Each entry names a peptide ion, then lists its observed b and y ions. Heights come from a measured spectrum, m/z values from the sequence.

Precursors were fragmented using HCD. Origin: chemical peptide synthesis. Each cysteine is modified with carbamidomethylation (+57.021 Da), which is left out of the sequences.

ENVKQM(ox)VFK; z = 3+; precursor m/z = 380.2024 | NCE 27
147.113[89] y1
197.128[6] y3²⁺
294.181[59] y2
393.250[26] y3
398.723[100] y6²⁺
448.257[41] y7²⁺
471.256[7] b4
505.279[13] y8²⁺
540.285[19] y4
668.344[21] y5
796.439[6] y6

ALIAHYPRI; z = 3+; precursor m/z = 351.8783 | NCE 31
132.102[1] y1
185.128[12] b2
288.203[3] y2
343.193[67] y5²⁺
378.711[27] y6²⁺
385.256[63] y3
491.795[1] y8²⁺
548.319[100] y4
685.378[35] y5
756.415[42] y6
869.499[2] y7

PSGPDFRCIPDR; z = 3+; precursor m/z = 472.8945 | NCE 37
175.119[67] y1
185.092[10] b2
242.114[4] b3
290.146[2] y2
379.185[1] b7²⁺
387.199[23] y3
408.711[3] y6²⁺
454.193[4] b5
459.200[1] b8²⁺
482.245[100] y7²⁺
500.283[7] y4
539.759[3] y8²⁺
588.285[5] y9²⁺
616.796[24] y10²⁺
621.782[1] b11²⁺
660.312[96] y11²⁺
660.313[96] y5
757.363[1] b7
917.393[1] b8

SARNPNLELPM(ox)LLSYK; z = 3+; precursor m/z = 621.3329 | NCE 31
147.113[7] y1
159.076[1] b2
310.176[5] y2
315.178[2] b3
320.662[15] b6²⁺
377.204[21] b7²⁺
397.208[15] y3
429.220[11] b4
434.236[72] y7²⁺
441.725[18] b8²⁺
490.778[8] y8²⁺
498.267[3] b9²⁺
510.292[8] y4
526.273[1] b5
620.311[1] b11²⁺
623.376[11] y5
640.316[37] b6
753.400[21] b7
770.412[9] y6
867.464[100] y7
882.443[87] b8
980.549[18] y8
995.527[25] b9
1109.591[8] y9

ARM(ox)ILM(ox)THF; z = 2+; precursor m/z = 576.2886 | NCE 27
166.086[36] y1
303.145[54] y2
374.696[6] b6²⁺
404.193[20] y3
488.265[7] b4
493.749[100] b8²⁺
551.228[18] y4
601.349[18] b5
748.384[28] b6
849.432[59] b7
924.432[12] y7

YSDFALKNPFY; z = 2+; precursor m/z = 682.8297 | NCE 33
182.081[41] y1
251.103[47] b2
329.150[37] y2
366.130[66] b3
426.202[77] y3
470.232[10] b8²⁺
513.198[7] b4
518.759[9] b9²⁺
540.245[33] y4
584.235[20] b5
668.340[52] y5
697.319[22] b6
781.424[34] y6
825.414[9] b7
852.461[30] y7
939.457[100] b8
999.530[12] y8
1036.510[7] b9
1114.557[9] y9
1183.578[6] b10
1201.589[6] y10

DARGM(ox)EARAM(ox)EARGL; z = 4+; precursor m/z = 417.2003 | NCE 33
132.102[19] y1
172.090[6] b3²⁺
187.071[14] b2
189.123[10] y2
200.601[2] b4²⁺
274.118[7] b5²⁺
343.172[12] b3
345.224[26] y3
346.673[2] y6²⁺
382.192[24] y7²⁺
400.194[26] b4
416.262[60] y4
452.209[6] b8²⁺
460.243[36] y8²⁺
487.727[7] b9²⁺
493.910[51] y13³⁺
495.761[100] y9²⁺
517.589[45] y14³⁺
545.304[28] y5
547.229[11] b5
560.282[69] y10²⁺
662.311[3] y12²⁺
676.272[2] b6
692.340[3] y6
763.377[4] y7

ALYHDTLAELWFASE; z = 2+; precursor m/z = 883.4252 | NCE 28
148.060[22] y1
185.128[1] b2
235.092[78] y2
306.130[18] y3
443.227[1] b8²⁺
453.198[27] y4
485.251[5] b4
507.748[19] b9²⁺
564.290[29] b10²⁺
600.278[7] b5
639.277[12] y5
657.330[40] b11²⁺
701.325[10] b6
709.833[2] y12²⁺
730.864[14] b12²⁺
752.361[3] y6
766.383[5] b13²⁺
809.899[2] b14²⁺
814.409[16] b7
881.404[1] y7
885.446[21] b8
952.441[1] y8
1014.489[58] b9
1127.573[100] b10
1313.652[37] b11
1418.659[1] y12
1460.721[14] b12
1531.758[7] b13